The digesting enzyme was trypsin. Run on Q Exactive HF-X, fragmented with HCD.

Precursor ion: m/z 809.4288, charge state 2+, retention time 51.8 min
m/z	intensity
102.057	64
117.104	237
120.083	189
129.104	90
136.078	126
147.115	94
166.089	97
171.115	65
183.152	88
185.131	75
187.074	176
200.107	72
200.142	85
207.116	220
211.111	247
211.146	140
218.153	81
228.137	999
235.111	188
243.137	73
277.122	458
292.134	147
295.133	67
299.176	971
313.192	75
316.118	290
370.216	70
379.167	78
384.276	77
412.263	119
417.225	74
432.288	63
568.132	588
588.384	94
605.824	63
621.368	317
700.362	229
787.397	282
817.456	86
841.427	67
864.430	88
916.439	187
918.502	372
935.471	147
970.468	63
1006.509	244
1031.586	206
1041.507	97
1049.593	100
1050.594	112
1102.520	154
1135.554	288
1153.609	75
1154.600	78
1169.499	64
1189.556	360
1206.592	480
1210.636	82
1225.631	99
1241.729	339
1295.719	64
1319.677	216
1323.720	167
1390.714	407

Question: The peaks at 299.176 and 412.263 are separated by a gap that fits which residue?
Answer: The match is leucine or isoleucine (L/I): gap 113.087, residue mass 113.084.

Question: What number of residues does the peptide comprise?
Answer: 15 amino acid residues.

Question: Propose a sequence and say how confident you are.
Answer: VQALAEAARENGLEF - secure

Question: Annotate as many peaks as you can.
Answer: 228.14 = b2+, 299.18 = b3+, 1206.59 = y11+, 277.12 = y2-H2O+, 1390.71 = y13+, 1189.56 = y11-NH3+, 1135.55 = y10+, 211.11 = b2-NH3+, 1006.51 = y9+, 1319.68 = y12+, 120.08 = immonium F, 1323.72 = b13+, 935.47 = y8+, 412.26 = b4+, 166.09 = y1+, 864.43 = y7+, 200.14 = a2+, 1210.64 = b12+, 313.19 = internal QAL, 185.13 = internal AL, 1153.61 = b11+, 243.14 = internal LE, 200.11 = internal QA, 295.13 = y2+, 171.12 = internal GL, 102.06 = immonium E, 1295.72 = a13+, 605.82 = b12++